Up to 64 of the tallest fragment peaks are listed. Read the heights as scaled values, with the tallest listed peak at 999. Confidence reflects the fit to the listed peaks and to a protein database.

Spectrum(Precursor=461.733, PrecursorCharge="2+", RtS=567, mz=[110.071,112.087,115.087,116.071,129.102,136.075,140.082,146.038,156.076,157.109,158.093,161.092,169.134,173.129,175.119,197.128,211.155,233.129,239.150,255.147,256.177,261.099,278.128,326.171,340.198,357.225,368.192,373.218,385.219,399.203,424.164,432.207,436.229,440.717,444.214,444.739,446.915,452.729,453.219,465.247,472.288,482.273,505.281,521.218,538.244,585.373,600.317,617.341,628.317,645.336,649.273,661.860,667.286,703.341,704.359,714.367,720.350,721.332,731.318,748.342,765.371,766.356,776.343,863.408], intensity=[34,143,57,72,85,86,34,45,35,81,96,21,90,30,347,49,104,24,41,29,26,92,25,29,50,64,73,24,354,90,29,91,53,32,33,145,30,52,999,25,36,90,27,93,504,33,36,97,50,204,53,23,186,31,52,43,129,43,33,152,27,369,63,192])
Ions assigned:
p-NH3^2 453.219
y4 538.244
y6 766.356
b3 385.219
y1 175.119
b5 645.336
y5 667.286
b6 748.342
Imm-R-NH3 112.087
a6 720.350
a5 617.341
y1-NH3 158.093
y4-NH3 521.218
y2-NH3 261.099
b4 482.273
Imm-Y 136.075
y1-H2O 157.109
b3-NH3 368.192
a3 357.225
y5-H2O 649.273
p-H2O^2 452.729
b2-NH3 239.150
b6-NH3 731.318
internal-VEP 326.171
y3-NH3 424.164
b2 256.177
y2 278.128
b4-NH3 465.247
b4-NH3^2 233.129
Interpretation: RVEPYCR
Match confidence: 0.99
Intensity explained: 70% | Bond coverage: 6 of 6 | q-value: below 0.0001 | Protein: Cytidyltransferase-related domain protein (Amuc_1591, B2ULM4) | Position in protein: 353-359 | Residues the ladder does not order: none

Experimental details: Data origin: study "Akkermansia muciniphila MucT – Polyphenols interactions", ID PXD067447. The sample material stems from Akkermansia muciniphila ATCC BAA-835. Sample conditions: strain: MucT (ATCC BAA-835); material: cells; medium: basal medium; treatment: vehicle control; time: 21 h. Digested with trypsin. Acquired on Orbitrap Exploris 480 with HCD.